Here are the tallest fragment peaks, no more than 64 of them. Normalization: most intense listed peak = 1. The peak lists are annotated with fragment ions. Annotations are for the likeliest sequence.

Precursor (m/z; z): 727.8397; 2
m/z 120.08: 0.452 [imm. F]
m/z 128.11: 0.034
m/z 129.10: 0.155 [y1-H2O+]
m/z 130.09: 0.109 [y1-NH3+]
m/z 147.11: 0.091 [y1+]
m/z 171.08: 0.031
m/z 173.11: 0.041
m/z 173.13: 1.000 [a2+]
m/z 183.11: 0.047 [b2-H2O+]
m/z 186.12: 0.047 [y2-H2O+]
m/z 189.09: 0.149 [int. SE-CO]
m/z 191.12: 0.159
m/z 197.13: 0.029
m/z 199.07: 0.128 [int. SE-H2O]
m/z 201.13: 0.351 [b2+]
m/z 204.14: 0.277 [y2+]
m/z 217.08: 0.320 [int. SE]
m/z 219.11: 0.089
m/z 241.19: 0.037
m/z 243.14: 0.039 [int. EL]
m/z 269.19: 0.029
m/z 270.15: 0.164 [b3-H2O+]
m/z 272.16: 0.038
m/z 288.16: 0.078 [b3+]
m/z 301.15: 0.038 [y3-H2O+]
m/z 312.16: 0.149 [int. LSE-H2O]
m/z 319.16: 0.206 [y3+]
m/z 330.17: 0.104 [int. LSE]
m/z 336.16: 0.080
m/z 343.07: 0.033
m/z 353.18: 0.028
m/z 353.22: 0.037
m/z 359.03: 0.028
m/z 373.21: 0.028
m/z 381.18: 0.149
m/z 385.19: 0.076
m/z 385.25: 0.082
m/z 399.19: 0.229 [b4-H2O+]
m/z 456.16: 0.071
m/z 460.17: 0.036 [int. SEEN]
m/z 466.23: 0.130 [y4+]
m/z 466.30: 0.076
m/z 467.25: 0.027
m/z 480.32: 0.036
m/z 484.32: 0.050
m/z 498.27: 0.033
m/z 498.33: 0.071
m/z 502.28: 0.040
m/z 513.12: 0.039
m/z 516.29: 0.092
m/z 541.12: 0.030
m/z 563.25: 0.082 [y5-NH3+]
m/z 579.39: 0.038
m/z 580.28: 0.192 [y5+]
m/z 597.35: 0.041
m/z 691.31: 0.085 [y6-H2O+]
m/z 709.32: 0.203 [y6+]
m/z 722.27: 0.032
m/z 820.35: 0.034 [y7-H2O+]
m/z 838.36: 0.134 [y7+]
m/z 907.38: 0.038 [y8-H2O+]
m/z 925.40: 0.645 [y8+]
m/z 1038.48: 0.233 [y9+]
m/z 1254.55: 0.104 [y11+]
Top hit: SLSELSEENFDGK
P(correct): 99%
Other candidates: none in contention
Mods: none | Calculated monoisotopic mass: 1453.6573 Da | Mass error: +5.2 ppm | Explained intensity: 78% | Backbone bonds with an ion: 11 of 12 | Observed mass: 1453.665 Da | Order taken from the database: S1-L2

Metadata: The biological source of the sample is Homo sapiens. The fragmentation method was HCD.